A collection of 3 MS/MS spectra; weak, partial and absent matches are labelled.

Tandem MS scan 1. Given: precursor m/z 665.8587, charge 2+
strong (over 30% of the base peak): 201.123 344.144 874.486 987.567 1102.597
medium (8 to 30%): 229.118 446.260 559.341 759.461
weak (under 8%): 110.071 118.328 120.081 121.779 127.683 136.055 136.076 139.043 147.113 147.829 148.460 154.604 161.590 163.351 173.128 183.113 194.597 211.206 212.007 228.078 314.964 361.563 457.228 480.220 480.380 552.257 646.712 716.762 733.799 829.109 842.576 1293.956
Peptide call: LDDIELVSEVAK
Reliability: about even, 55%
Runners-up: LDIDELVSEVAK - less likely, 20%
These differ by one swap of neighbours.
Annotation, assuming the first: 147.113 (y1), 201.123 (a2), 229.118 (b2), 344.144 (b3), 446.260 (y4), 457.228 (b4), 874.486 (y8), 987.567 (y9), 1102.597 (y10)

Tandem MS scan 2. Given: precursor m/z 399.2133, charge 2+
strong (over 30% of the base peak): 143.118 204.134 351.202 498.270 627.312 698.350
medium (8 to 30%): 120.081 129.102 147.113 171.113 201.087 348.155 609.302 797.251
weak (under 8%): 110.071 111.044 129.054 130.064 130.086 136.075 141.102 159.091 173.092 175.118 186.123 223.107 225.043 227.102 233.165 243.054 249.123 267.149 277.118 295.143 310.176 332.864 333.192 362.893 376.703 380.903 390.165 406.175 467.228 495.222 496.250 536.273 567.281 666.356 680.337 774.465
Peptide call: VAEFFGK
Reliability: almost certain, 99%
Precursor mass error: +0.1 ppm; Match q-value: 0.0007
Annotation: 120.081 (imm F), 129.102 (y1-H2O), 130.086 (y1-NH3), 143.118 (a2), 147.113 (y1), 171.113 (b2), 173.092 (int AE-CO), 186.123 (y2-H2O), 201.087 (int AE), 204.134 (y2), 249.123 (int EF-CO), 267.149 (int FF-CO), 277.118 (int EF), 295.143 (int FF), 333.192 (y3-H2O), 348.155 (int AEF), 351.202 (y3), 495.222 (int AEFF), 498.270 (y4), 609.302 (y5-H2O), 627.312 (y5), 680.337 (y6-H2O), 698.350 (y6)

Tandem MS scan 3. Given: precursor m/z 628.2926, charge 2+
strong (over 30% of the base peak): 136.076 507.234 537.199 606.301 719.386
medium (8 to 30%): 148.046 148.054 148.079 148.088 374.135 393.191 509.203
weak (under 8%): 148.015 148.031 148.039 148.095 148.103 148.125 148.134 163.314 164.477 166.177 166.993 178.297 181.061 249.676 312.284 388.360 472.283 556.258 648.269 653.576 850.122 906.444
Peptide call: (pyro)-QFDYLVNSMR
Reliability: almost certain, 99%
Precursor mass error: +0.3 ppm; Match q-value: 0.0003
Annotation: 136.076 (imm Y), 374.135 (b3), 393.191 (y3), 507.234 (y4), 509.203 (a4), 537.199 (b4), 606.301 (y5), 719.386 (y6)

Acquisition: The protease used was trypsin. For these measurements the instrument was Orbitrap Fusion Lumos. Where isotope peaks gave a fragment's charge, it was converted to its singly charged m/z.